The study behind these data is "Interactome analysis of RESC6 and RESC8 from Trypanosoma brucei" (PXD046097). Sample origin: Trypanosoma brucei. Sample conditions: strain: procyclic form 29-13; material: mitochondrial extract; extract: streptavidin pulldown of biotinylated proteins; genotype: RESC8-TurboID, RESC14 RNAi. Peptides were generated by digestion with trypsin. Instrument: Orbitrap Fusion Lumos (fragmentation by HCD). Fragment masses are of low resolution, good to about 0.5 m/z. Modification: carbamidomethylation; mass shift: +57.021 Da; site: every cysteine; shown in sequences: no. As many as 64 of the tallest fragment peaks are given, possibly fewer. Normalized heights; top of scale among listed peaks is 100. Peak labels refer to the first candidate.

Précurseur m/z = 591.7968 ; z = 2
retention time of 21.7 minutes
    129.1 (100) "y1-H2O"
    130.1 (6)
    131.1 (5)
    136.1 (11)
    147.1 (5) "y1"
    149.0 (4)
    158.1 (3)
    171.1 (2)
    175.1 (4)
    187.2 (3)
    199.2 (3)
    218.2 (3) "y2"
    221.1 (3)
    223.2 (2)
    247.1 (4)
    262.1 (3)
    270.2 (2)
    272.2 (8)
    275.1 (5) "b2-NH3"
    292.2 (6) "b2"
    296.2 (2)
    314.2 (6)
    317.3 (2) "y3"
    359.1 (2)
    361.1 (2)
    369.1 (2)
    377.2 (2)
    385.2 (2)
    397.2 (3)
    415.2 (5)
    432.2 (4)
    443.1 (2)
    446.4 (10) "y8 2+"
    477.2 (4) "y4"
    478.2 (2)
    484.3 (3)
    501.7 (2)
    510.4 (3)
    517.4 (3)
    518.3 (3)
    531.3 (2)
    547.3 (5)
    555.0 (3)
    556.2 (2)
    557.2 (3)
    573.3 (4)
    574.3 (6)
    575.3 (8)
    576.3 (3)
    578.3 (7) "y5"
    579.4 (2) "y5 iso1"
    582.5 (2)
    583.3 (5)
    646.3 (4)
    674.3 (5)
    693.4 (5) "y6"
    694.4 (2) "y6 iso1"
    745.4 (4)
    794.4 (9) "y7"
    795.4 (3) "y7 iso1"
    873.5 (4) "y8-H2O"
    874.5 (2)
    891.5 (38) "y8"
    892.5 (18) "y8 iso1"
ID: YKPTDTCVAK, secure
Chemical formula: C51H83N13O17S
Calculated mass: 1181.5751 Da
Precursor mass error: +3.4 ppm
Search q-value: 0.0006
Protein match: Uncharacterized protein (Tb06.3A7.1244, Q585A6)
Order not fixed by the main ion series: Y1-K2